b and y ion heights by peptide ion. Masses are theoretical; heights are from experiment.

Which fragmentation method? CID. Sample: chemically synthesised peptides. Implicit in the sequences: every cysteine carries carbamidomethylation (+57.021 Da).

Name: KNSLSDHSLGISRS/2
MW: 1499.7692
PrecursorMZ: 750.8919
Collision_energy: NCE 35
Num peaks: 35
243.145 4 b2+
262.151 2 y2+
330.177 1 b3+
349.183 10 y3+
360.206 1 y7++
428.735 2 y8++
435.209 1 b8++
443.261 2 b4+
462.267 4 y4+
486.249 1 y9++
519.289 21 y5+
520.262 5 b10++
529.765 3 y10++
530.293 2 b5+
576.804 2 b11++
586.307 5 y11++
629.823 12 y12++
632.373 17 y6+
645.320 51 b6+
686.844 77 y13++
698.371 48 b13++
719.405 33 y7+
782.379 11 b7+
856.464 100 y8+
869.411 5 b8+
971.490 16 y9+
982.495 10 b9+
1039.517 2 b10+
1058.522 33 y10+
1152.601 9 b11+
1171.607 9 y11+
1239.633 2 b12+
1258.639 20 y12+
1372.682 6 y13+
1395.734 1 b13+

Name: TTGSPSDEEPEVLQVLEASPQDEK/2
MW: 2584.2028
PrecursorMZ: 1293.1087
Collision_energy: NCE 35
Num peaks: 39
391.182 4 y3+
444.209 1 b5+
519.241 3 y4+
531.241 1 b6+
616.294 51 y5+
646.268 5 b7+
703.326 64 y6+
728.388 4 y13++
774.363 40 y7+
775.310 16 b8+
841.436 2 y15++
903.405 61 y8+
904.353 40 b9+
970.478 5 y17++
1001.406 3 b10+
1016.490 67 y9+
1027.992 4 y18++
1071.508 3 y19++
1115.558 49 y10+
1120.034 90 y20++
1130.448 12 b11+
1163.550 10 y21++
1192.061 42 y22++
1229.517 40 b12+
1242.585 5 y23++
1243.616 35 y11+
1342.601 15 b13+
1356.701 52 y12+
1455.769 13 y13+
1470.659 15 b14+
1569.728 25 b15+
1584.812 6 y14+
1681.864 100 y15+
1682.812 96 b16+
1810.907 18 y16+
1811.854 29 b17+
1882.892 25 b18+
1939.949 11 y17+
1969.924 17 b19+

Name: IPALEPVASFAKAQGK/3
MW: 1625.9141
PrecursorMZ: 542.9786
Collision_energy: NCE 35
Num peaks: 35
204.134 1 y2+
211.144 5 b2+
266.166 1 y5++
282.181 5 b3+
301.685 1 y6++
332.193 1 y3+
375.219 2 y7++
395.265 2 b4+
403.230 3 y4+
418.735 3 y8++
454.253 4 y9++
524.308 6 b5+
531.325 3 y5+
552.314 25 y11++
602.362 3 y6+
616.835 21 y12++
621.361 1 b6+
648.372 1 b13++
673.377 35 y13++
708.896 100 y14++
712.401 1 b14++
720.429 2 b7+
740.912 1 b15++
749.430 3 y7+
757.422 63 y15++
791.466 1 b8+
836.462 2 y8+
878.498 1 b9+
907.500 2 y9+
1006.568 1 y10+
1025.567 1 b10+
1096.604 1 b11+
1103.621 1 y11+
1232.663 1 y12+
1295.736 1 b13+

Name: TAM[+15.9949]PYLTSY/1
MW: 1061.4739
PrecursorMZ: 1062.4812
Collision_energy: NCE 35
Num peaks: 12
320.127 1 b3+
370.161 1 y3+
417.180 1 b4+
483.245 2 y4+
580.244 10 b5+
646.308 3 y5+
693.328 42 b6+
743.361 100 y6+
794.375 35 b7+
881.407 36 b8+
890.396 26 y7+
961.434 1 y8+